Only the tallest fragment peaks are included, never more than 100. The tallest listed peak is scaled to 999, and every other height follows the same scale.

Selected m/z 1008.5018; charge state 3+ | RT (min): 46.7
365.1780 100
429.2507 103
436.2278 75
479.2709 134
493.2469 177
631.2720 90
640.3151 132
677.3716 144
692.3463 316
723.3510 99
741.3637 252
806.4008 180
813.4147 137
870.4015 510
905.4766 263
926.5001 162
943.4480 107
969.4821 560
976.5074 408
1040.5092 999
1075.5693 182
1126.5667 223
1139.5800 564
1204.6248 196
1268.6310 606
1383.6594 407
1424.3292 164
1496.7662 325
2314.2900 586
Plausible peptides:
1. IKEEQGQIAEAADLMQEVAVETFGAM(ox)AK, firm, 99%
Formula: C129H211N33O46S2 | Calculated monoisotopic mass: 3022.4627 Da | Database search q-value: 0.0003 | Observed mass: 3022.484 Da
Identified fragments:
| m/z | ion |
|---|---|
| 1040.5092 | y10 |
| 1139.5800 | y11 |
| 969.4821 | y9 |
| 870.4015 | y8 |
| 1383.6594 | b13 |
| 1496.7662 | b14 |
| 692.3463 | b13++ |
| 905.4766 | y9-CH4SO |
| 741.3637 | y7 |
| 1126.5667 | b10 |
| 1204.6248 | y12-CH4SO |
| 493.2469 | y5 |
| 926.5001 | b8 |
| 813.4147 | b7 |
| 640.3151 | y6 |
| 429.2507 | y5-CH4SO |
| 723.3510 | y7-H2O |
| 436.2278 | y4 |

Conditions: Species of origin: Arabidopsis thaliana. Sample details: material: rosette leaf, StrepTactin affinity eluate. Digested with trypsin. Mass spectrometer: Q Exactive.